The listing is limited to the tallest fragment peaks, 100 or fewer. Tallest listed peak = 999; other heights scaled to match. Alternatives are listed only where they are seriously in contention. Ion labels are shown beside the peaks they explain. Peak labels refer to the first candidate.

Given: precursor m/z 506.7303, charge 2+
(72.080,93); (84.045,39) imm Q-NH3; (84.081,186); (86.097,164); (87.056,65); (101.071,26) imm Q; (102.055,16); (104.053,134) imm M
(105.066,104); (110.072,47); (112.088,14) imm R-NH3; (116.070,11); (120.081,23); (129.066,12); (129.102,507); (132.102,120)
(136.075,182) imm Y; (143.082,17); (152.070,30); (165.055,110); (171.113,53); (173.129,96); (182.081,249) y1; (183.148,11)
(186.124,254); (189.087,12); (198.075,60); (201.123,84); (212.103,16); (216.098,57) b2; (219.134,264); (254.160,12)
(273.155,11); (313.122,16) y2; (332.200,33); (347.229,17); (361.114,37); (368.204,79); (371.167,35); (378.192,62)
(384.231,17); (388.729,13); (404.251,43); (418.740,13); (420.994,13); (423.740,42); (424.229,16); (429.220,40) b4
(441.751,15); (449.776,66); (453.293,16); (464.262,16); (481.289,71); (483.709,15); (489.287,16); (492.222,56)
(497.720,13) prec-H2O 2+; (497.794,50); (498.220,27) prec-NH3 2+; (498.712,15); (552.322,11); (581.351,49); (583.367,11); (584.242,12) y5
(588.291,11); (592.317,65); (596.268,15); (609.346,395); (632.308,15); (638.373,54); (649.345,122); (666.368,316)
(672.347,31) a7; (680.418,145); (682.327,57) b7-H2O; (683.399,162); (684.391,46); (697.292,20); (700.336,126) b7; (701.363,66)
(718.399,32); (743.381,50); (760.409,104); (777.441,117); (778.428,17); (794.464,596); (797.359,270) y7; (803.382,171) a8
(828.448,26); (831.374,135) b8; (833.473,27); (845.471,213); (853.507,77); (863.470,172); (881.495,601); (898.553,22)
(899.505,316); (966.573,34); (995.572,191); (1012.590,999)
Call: SQGRPSSMY (confidence 90%)
Mods: none
Formula: C41H65N13O15S
Calculated monoisotopic mass: 1011.4444 Da
Mass error: +1.6 ppm
Explained intensity: 16%
Bonds covered: 4 of 8
Protein's organism: Homo sapiens
Observed mass: 1011.446 Da
Order not fixed by the main ion series: S1-Q2, G3-R4, P5-S7
Likely interfering peptide: NPRLQGKSL [z=2] - y1 132.102, b2 212.103, y2 219.134, y3 347.229, b3 368.204, y4 404.251, b4 481.289, b5 609.346, b6 666.368, b7 794.464, b8 881.495

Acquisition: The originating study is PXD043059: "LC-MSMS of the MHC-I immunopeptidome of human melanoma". Source species: Homo sapiens. Recorded for this sample: extract: MHC class I immunoprecipitated peptides. A protease was not used on the sample before the peptides were measured. The instrument in this experiment was orbitrap.